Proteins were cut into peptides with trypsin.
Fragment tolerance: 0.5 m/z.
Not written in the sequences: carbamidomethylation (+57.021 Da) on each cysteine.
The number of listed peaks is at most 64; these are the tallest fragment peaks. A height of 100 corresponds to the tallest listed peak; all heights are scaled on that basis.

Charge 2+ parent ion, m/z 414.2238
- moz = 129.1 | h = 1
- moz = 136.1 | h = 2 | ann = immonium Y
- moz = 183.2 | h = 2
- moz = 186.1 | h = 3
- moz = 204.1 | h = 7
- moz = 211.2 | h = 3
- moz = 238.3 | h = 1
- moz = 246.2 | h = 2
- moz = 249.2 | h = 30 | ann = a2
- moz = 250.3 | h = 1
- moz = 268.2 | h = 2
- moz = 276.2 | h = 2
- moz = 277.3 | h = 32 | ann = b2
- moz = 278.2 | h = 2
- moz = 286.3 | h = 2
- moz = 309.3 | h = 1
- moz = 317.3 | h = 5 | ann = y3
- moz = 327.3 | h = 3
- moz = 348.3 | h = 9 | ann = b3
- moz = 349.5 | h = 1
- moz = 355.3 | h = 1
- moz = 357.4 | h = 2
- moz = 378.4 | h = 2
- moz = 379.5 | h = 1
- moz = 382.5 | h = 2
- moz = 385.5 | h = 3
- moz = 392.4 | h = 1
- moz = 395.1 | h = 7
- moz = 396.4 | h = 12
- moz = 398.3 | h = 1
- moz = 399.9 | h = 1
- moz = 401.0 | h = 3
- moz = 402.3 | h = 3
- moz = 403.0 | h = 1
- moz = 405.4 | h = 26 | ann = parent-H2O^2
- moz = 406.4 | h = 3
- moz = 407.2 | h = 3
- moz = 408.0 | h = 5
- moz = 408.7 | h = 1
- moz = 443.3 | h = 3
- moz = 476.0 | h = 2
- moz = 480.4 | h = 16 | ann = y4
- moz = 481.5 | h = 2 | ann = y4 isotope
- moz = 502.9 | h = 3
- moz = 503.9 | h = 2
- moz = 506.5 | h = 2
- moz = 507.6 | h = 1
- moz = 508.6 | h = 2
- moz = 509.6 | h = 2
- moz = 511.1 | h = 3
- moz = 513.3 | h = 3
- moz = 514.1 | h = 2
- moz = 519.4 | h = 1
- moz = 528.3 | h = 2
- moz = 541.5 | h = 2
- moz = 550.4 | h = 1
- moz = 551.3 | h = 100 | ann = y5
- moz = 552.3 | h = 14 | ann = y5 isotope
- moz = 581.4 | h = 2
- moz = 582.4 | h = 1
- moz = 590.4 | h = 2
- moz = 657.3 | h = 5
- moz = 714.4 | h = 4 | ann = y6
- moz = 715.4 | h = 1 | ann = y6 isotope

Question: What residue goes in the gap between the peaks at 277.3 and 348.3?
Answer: The two peaks differ by 71.0; this matches alanine (A), residue mass 71.0.

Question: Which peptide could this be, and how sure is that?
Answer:
- LYAYAAR, 99%

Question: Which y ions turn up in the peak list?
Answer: y3, y4, y5 and y6.

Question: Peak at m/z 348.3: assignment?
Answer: That peak, m/z 348.3, is b3: the first 3 residues (LYA), charge 1+.

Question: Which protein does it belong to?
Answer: Non-specific lipid-transfer protein (CGI_10023480, K1QII9), residues 204 to 210; the same sequence is also encoded elsewhere (other genes: 3).

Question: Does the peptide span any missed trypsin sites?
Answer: Zero.